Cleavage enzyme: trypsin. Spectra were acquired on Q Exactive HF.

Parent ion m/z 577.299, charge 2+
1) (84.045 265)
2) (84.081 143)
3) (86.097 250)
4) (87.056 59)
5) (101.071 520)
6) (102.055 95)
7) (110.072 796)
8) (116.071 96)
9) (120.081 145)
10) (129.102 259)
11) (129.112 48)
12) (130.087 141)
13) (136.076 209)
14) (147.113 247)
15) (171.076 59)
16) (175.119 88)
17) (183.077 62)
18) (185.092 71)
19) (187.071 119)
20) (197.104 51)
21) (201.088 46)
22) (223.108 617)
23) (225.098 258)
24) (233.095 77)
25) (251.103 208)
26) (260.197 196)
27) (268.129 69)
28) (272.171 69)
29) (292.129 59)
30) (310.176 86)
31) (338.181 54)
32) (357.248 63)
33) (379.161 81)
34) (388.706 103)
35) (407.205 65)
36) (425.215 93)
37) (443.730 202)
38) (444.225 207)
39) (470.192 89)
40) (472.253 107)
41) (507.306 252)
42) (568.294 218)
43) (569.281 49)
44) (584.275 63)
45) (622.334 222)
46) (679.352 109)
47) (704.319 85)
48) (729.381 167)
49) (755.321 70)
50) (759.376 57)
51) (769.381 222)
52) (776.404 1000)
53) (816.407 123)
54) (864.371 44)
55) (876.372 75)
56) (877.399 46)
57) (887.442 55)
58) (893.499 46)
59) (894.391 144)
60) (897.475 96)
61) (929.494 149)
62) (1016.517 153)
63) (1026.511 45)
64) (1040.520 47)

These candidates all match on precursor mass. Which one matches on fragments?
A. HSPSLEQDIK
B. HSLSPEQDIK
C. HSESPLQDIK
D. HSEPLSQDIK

(B)

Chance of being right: 0.99
Peak annotations: 147.113 = y1 +K, 260.197 = y2 +I, 729.381 = y6, 816.407 = y7 +S, 929.494 = y8 +L, 1016.517 = y9 +S, 225.098 = b2 +HS, 338.181 = b3 +L, 425.215 = b4 +S, 894.391 = b8, 129.102 = y1-H2O, 130.087 = y1-NH3, 407.205 = b4-H2O, 876.372 = b8-H2O, 197.104 = a2, 568.294 = prec-H2O^2, 470.192 = int PEQD, 84.045 = imm(E-H2O), 84.081 = imm(K-NH3), 86.097 = imm(L/I), 101.071 = imm(Q), 102.055 = imm(E), 110.072 = imm(H)